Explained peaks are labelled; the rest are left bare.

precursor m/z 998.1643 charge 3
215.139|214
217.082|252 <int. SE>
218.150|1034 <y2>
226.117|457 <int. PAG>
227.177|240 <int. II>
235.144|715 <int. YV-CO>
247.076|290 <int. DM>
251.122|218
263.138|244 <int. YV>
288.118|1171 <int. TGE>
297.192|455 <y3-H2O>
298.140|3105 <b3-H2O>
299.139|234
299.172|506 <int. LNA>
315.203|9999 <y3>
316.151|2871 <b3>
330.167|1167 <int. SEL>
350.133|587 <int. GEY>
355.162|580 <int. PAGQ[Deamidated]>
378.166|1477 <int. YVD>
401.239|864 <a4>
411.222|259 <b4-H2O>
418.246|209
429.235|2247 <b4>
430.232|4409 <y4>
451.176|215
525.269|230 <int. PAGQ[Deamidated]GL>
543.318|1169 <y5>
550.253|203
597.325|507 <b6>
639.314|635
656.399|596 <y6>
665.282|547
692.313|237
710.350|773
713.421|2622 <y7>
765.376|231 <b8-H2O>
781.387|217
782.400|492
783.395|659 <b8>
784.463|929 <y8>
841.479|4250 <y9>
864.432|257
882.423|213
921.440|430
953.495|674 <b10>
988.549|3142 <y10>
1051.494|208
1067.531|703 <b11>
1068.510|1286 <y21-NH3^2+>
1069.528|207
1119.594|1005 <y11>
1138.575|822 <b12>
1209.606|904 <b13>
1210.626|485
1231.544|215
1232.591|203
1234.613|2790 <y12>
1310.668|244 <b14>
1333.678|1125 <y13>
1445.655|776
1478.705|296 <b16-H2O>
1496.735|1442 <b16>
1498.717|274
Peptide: VSELPAGQ[Deamidated]GLNAATGEYVDMFGAGIIDPAK, very likely, 90%
Modified residues: deamidation on Q8; Chemical formula: C132H206N32O45S; Theoretical neutral mass: 2991.4536 Da; Error: +5.8 ppm; Share of listed intensity explained: 89%; Bond coverage: 22 of 29; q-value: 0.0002; Residues the ladder does not order: V1-E3, P5-A6, G7-Q8, G9-L10, G15-E16, A29-K30

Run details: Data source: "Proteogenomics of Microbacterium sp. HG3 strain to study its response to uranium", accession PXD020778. The biological source of the sample is Microbacterium sp. Protease: trypsin. Analysis was carried out on Q Exactive HF.